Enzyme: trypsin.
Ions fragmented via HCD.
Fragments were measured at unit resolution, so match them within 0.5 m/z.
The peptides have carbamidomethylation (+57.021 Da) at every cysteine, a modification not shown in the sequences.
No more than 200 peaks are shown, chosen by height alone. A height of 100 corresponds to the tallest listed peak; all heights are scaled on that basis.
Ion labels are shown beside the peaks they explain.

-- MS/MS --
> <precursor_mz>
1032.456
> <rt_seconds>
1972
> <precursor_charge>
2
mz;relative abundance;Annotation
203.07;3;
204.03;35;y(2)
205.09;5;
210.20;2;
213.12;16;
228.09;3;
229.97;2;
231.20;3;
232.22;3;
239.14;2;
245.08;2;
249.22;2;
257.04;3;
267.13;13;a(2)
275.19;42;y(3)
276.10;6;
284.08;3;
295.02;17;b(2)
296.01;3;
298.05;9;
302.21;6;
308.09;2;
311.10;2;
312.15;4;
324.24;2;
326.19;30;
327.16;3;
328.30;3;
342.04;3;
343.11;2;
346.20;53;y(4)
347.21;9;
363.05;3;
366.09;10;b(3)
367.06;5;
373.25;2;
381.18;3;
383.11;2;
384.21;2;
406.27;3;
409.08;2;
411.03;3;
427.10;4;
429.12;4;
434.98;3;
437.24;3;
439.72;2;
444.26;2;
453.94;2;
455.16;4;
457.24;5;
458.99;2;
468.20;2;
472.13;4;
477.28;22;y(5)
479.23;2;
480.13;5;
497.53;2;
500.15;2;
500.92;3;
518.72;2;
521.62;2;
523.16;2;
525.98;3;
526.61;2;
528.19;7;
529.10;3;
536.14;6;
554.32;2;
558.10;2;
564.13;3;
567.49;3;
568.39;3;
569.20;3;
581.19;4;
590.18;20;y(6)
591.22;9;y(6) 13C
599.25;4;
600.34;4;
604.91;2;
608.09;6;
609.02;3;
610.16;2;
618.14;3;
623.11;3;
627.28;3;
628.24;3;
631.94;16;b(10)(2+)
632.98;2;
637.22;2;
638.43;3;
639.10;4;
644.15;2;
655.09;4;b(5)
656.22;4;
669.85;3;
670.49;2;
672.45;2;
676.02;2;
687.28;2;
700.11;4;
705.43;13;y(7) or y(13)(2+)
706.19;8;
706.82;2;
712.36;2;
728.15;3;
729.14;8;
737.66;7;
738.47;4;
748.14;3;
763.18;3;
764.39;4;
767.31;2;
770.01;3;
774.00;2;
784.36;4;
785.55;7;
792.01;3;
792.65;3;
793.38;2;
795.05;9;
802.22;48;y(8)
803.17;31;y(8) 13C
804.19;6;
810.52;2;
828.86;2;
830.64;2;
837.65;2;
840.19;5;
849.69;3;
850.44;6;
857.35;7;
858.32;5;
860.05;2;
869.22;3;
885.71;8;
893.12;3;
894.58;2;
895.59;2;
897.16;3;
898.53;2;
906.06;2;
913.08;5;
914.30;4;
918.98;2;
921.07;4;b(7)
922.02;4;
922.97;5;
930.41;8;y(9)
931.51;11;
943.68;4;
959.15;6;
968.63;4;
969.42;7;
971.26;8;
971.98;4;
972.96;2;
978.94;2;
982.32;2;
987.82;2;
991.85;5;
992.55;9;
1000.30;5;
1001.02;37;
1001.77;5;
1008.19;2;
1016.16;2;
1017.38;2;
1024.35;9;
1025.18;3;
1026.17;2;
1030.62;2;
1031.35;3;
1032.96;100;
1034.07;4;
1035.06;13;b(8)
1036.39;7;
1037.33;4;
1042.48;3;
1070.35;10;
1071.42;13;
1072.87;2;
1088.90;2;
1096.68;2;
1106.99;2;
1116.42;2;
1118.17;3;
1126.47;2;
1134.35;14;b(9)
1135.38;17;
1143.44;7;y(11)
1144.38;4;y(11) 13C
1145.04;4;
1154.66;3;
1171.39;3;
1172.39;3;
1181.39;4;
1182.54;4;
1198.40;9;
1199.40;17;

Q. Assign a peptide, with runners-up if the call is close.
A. M[+15.9949]FACEHENVQPDLMAAGK
Confidence in the match: very strong
Alternative assignments: none

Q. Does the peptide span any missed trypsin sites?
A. No.